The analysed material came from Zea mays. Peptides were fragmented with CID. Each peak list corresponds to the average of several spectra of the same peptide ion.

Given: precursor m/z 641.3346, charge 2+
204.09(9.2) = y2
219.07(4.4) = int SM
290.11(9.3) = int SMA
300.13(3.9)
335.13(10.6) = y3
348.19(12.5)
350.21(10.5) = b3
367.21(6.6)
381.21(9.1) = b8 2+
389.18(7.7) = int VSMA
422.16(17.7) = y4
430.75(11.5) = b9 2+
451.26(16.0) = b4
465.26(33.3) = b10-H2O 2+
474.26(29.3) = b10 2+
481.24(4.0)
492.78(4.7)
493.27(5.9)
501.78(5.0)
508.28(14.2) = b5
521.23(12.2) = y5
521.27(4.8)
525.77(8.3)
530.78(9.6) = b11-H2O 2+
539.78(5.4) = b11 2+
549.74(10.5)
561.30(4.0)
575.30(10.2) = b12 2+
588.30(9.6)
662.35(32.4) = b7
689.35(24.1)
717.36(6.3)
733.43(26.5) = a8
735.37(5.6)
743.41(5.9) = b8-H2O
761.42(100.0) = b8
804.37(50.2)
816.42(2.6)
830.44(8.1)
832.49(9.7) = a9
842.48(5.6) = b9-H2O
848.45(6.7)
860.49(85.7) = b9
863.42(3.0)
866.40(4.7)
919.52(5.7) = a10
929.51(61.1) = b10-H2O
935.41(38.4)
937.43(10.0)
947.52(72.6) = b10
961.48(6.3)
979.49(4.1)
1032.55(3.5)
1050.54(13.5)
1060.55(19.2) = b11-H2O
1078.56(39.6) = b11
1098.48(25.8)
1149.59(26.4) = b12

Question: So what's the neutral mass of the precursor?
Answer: The value is 1280.655 Da, the product of (m/z − 1.00728) and 2.

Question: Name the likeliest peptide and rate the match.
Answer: LVHTGPGVVSMAN (0.99)

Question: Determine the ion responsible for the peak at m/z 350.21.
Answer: The ion observed at m/z 350.21 is b3. It represents the first 3 residues (LVH), charge 1+.

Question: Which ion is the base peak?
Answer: m/z: 761.42 | Ion: b8 | Description: the first 8 residues (LVHTGPGV), charge 1+